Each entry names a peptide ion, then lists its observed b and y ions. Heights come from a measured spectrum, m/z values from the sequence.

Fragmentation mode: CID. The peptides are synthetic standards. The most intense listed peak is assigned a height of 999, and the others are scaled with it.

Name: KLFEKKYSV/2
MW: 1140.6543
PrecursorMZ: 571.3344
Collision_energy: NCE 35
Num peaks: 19
205.118 140 y2
242.186 117 b2
368.182 70 y3
387.747 28 b6 2+
389.255 70 b3
450.745 252 y7 2+
469.279 404 b7 2+
496.277 300 y4
507.287 999 y8 2+
512.795 647 b8 2+
518.297 173 b4
624.372 413 y5
646.392 316 b5
753.414 243 y6
774.487 320 b6
900.483 959 y7
937.551 210 b7
1013.567 505 y8
1024.583 25 b8

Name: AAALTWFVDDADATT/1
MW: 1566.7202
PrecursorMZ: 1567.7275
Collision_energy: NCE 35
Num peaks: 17
614.330 56 b6
708.268 10 y7
761.398 107 b7
807.337 46 y8
860.466 190 b8
954.405 158 y9
975.493 137 b9
1090.520 257 b10
1140.484 109 y10
1161.557 387 b11
1241.532 42 y11
1276.584 628 b12
1347.622 705 b13
1354.616 31 y12
1425.653 35 y13
1448.669 999 b14
1496.690 2 y14

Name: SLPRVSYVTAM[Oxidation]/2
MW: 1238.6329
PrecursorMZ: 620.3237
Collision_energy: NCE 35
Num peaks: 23
201.123 16 b2
237.090 35 y2
277.176 3 b5 2+
298.176 1 b3
338.138 94 y3
402.224 4 b7 2+
437.206 70 y4
454.277 30 b4
502.282 8 b9 2+
520.266 999 y9 2+
537.801 19 b10 2+
553.346 79 b5
600.270 103 y5
640.378 117 b6
687.302 45 y6
786.370 30 y7
803.441 116 b7
902.509 212 b8
942.471 9 y8
1003.557 81 b9
1039.524 137 y9
1074.594 115 b10
1152.608 1 y10

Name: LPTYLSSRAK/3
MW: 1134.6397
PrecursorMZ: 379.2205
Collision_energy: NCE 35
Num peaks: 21
147.113 4 y1
211.144 48 b2
218.150 2 y2
231.145 1 y4 2+
274.661 7 y5 2+
312.192 4 b3
331.203 14 y6 2+
374.251 2 y3
412.735 19 y7 2+
459.756 4 b8 2+
461.283 13 y4
463.259 305 y8 2+
475.255 11 b4
495.274 5 b9 2+
511.785 999 y9 2+
548.315 19 y5
588.339 5 b5
661.399 10 y6
824.462 5 y7
918.504 1 b8
925.510 1 y8

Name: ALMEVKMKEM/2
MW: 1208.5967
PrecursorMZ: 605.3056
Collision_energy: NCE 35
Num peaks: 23
185.128 56 b2
279.101 61 y2
316.169 43 b3
383.204 11 y6 2+
402.211 16 b7 2+
407.196 91 y3
445.212 138 b4
447.725 41 y7 2+
466.259 31 b8 2+
513.245 999 y8 2+
530.780 810 b9 2+
538.236 175 y4
544.280 140 b5
569.787 135 y9 2+
666.331 315 y5
672.375 40 b6
765.400 323 y6
803.415 198 b7
894.442 284 y7
931.510 332 b8
1025.483 305 y8
1060.553 44 b9
1138.567 2 y9

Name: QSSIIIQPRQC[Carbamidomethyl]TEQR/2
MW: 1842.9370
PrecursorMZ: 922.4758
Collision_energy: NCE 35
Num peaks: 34
303.130 296 b3
303.178 296 y2
416.214 60 b4
432.220 34 y3
512.301 153 b9 2+
529.298 82 b5
533.268 35 y4
537.759 68 y8 2+
576.330 35 b10 2+
601.788 22 y9 2+
642.382 4 b6
656.346 9 b11 2+
658.330 58 y10 2+
693.298 74 y5
714.872 71 y11 2+
770.441 29 b7
771.391 92 b13 2+
771.414 92 y12 2+
814.930 117 y13 2+
821.357 152 y6
835.420 99 b14 2+
858.446 999 y14 2+
867.493 9 b8
1023.595 60 b9
1074.511 94 y8
1151.653 58 b10
1202.569 39 y9
1311.684 18 b11
1315.654 26 y10
1412.731 105 b12
1428.738 10 y11
1541.774 520 b13
1541.822 520 y12
1669.833 203 b14

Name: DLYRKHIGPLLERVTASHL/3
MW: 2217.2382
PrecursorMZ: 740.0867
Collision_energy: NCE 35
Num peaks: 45
214.119 3 y4 2+
229.118 33 b2
269.161 126 y2
274.645 10 b4 2+
314.177 17 y6 2+
356.193 99 y3
392.182 119 b3
392.227 119 y7 2+
407.222 18 b6 2+
427.230 81 y4
456.749 17 y8 2+
463.764 107 b7 2+
492.275 115 b8 2+
513.291 23 y9 2+
528.278 53 y5
548.283 76 b4
597.343 131 b10 2+
618.359 309 y11 2+
627.346 160 y6
646.870 446 y12 2+
653.885 226 b11 2+
676.378 301 b5
703.412 350 y13 2+
718.406 454 b12 2+
771.941 122 y14 2+
783.447 94 y7
796.457 119 b13 2+
813.437 229 b6
835.989 118 y15 2+
845.991 180 b14 2+
896.515 119 b15 2+
912.490 176 y8
926.521 161 b7
932.034 761 b16 2+
975.550 999 b17 2+
983.542 120 b8
995.571 119 y17 2+
1025.574 84 y9
1044.079 430 b18 2+
1080.595 32 b9
1138.658 29 y10
1235.711 77 y11
1292.732 119 y12
1405.816 31 y13
1435.806 21 b12

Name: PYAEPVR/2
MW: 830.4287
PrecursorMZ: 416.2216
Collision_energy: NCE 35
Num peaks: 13
175.119 24 y1
261.123 283 b2
274.187 2 y2
286.164 1 y5 2+
332.160 101 b3
367.695 13 y6 2+
371.240 198 y3
461.203 102 b4
500.283 154 y4
558.256 3 b5
571.320 999 y5
657.324 23 b6
734.383 210 y6

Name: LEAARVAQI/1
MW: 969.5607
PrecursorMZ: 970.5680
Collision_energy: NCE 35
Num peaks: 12
314.171 21 b3
331.198 1 y3
385.208 15 b4
430.266 4 y4
541.309 120 b5
586.367 20 y5
640.378 34 b6
657.404 24 y6
711.415 72 b7
728.441 816 y7
839.473 190 b8
857.484 999 y8

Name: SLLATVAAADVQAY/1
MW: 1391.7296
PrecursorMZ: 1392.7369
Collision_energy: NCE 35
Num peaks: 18
480.245 2 y4
486.292 6 b5
585.361 36 b6
595.272 8 y5
656.398 37 b7
666.309 18 y6
727.435 64 b8
737.346 50 y7
798.472 102 b9
808.384 59 y8
907.452 16 y9
913.499 296 b10
1008.500 21 y10
1012.567 373 b11
1079.537 12 y11
1140.626 203 b12
1211.663 999 b13
1305.705 12 y13

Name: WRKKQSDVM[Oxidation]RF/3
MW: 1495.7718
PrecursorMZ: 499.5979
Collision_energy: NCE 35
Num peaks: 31
166.086 24 y1
172.097 4 b2 2+
235.115 34 y3 2+
236.145 5 b3 2+
284.649 41 y4 2+
300.192 452 b4 2+
322.187 81 y2
342.163 28 y5 2+
343.188 145 b2
364.222 641 b5 2+
385.679 21 y6 2+
407.738 387 b6 2+
449.708 93 y7 2+
465.251 999 b7 2+
469.223 354 y3
471.283 267 b3
513.755 93 y8 2+
514.785 201 b8 2+
568.291 619 y4
588.303 114 b9 2+
599.378 432 b4
666.354 42 b10 2+
683.318 204 y5
727.436 35 b5
770.350 428 y6
814.468 5 b6
898.409 70 y7
929.495 9 b7
1026.504 1 y8
1028.564 2 b8
1154.599 1 y9

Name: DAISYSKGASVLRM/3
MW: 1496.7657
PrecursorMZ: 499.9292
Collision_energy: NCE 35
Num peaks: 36
150.058 21 y1
187.071 90 b2
210.125 4 y3 2+
259.660 8 y4 2+
300.155 155 b3
303.176 36 y5 2+
306.159 24 y2
367.205 16 y7 2+
383.193 23 b7 2+
387.187 134 b4
411.703 195 b8 2+
419.243 138 y3
431.252 24 y8 2+
447.222 71 b9 2+
474.768 90 y9 2+
490.738 148 b10 2+
518.312 35 y4
540.272 75 b11 2+
550.251 16 b5
556.300 201 y10 2+
599.816 999 y11 2+
605.344 80 y5
637.283 18 b6
656.358 337 y12 2+
674.865 130 b13 2+
676.381 9 y6
691.877 10 y13 2+
733.403 17 y7
765.378 16 b7
822.399 12 b8
861.497 1 y8
893.436 23 b9
948.530 1 y9
980.468 9 b10
1079.537 2 b11
1111.593 1 y10